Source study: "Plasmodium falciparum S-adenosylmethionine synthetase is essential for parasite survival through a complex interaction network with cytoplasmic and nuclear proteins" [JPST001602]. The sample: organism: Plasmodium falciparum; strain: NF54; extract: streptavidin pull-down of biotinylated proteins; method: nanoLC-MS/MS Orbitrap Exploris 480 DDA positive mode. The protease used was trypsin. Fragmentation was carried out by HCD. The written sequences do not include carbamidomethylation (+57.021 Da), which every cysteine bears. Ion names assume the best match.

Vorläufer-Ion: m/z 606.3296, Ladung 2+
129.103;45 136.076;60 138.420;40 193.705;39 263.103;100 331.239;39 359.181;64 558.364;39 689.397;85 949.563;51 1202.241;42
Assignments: 331.239 -> y3 +IAK; 558.364 -> y5 +LN; 689.397 -> y6 +M; 949.563 -> y8 +FL; 263.103 -> b2 +FD; 129.103 -> y1-H2O
Rank 1: FDFLMLNIAK (strong)
Mods: none
Elemental formula: C58H90N12O14S
Calculated mass: 1210.6420 Da
Precursor error: +2.2 ppm
Explained intensity: 60%
Bonds covered: 4 of 9
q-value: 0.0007
Observed mass: 1210.645 Da